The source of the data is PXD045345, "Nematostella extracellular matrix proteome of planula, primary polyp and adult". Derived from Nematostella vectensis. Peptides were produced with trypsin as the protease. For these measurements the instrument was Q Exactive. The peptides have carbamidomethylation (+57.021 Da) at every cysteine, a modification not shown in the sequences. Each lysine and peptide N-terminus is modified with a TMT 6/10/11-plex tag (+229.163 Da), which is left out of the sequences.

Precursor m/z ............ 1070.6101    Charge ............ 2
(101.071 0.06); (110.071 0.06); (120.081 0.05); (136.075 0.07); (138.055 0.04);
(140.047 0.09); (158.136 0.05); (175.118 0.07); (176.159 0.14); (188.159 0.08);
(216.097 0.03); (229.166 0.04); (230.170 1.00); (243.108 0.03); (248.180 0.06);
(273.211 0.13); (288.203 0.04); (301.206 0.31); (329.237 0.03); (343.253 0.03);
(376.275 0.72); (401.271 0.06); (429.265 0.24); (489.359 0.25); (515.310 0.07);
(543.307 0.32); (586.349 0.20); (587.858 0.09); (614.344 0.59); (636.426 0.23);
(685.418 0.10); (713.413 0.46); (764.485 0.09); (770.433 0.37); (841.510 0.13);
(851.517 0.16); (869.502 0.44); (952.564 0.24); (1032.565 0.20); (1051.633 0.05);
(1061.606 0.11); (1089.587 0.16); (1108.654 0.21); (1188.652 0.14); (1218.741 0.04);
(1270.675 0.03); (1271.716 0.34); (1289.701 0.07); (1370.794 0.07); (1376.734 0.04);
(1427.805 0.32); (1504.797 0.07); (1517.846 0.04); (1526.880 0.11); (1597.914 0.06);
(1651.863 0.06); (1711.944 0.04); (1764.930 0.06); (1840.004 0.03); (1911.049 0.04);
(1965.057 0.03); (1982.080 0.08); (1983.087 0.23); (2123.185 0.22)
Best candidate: AQNAVGVYGVTSQFIK
Confidence: confident
Calculated monoisotopic mass: 2139.2094 Da | Error: -1.7 ppm | From protein: UPF0587 protein v1g245604 (v1g245604, A7SJ66) | Precursor neutral mass: 2139.206 Da | Order not fixed by the main ion series: none
Annotated peaks: {"376.28": "y1", "489.36": "y2", "636.43": "y3", "764.49": "y4", "851.52": "y5", "952.56": "y6", "1051.63": "y7", "1108.65": "y8", "1271.72": "y9", "1370.79": "y10", "1427.81": "y11", "1526.88": "y12", "1597.91": "y13", "1711.94": "y14", "1840.00": "y15", "301.21": "b1", "429.27": "b2", "543.31": "b3", "614.34": "b4", "713.41": "b5", "770.43": "b6", "869.50": "b7", "1032.57": "b8", "1089.59": "b9", "1188.65": "b10", "1289.70": "b11", "1376.73": "b12", "1504.80": "b13", "1651.86": "b14", "1764.93": "b15", "273.21": "a1", "401.27": "a2", "515.31": "a3", "586.35": "a4", "685.42": "a5", "841.51": "a7", "1061.61": "precursor-H2O²⁺", "216.10": "int SQ", "243.11": "int QN", "101.07": "imm. Q", "120.08": "imm. F", "136.08": "imm. Y", "230.17": "whole tag"}